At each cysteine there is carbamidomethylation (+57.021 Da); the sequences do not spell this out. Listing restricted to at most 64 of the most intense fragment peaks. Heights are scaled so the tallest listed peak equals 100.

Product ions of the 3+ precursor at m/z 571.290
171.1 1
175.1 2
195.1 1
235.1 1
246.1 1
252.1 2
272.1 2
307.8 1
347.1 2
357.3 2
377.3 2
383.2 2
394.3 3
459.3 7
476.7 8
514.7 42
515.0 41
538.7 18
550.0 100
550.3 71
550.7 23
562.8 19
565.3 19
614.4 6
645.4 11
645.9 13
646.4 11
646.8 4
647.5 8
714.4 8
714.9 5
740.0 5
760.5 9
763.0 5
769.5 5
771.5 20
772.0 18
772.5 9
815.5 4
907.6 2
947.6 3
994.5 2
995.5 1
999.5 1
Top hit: VANHDQ[Deamidated]EM[Oxidation]GVAIVRR
Confidence: high
Alternatives: VAN[Deamidated]HDQEM[Oxidation]GVAIVRR (very low)
Modified residues: deamidation on Q6 and oxidation on M8
Calculated mass: 1710.8472 Da
Precursor neutral mass: 1710.848 Da
Fragment annotation for the first candidate: 357.3 is y6 2+ | 394.3 is a4 | 459.3 is y8 2+ | 476.7 is y12 3+ | 514.7 is y13 3+ | 538.7 is y14 3+ | 550.0 is b10 2+ | 565.3 is p-H2O 3+ | 614.4 is y5 | 645.9 is y11 2+ | 714.4 is y12 2+ | 760.5 is b14-H2O 2+ | 769.5 is b14 2+ | 771.5 is y13 2+ | 999.5 is b9

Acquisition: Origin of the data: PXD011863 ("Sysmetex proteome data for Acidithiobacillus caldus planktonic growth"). Sample from Acidithiobacillus caldus. Cells pelleted, proteins acetone-precipitated, urea/thiourea dissolved, reduced, alkylated, digested with LysC and trypsin, STAGE-tip cleanup; nanoUPLC HSS T3 C18, 180 min gradient, LTQ Orbitrap Elite positive mode, CID ion-trap MS/MS. Conditions of this sample: material: planktonic cells. Proteins were digested with trypsin. Tandem mass spectra were obtained on LTQ Orbitrap Elite. Low-resolution MS/MS; allow 0.5 m/z on fragment masses.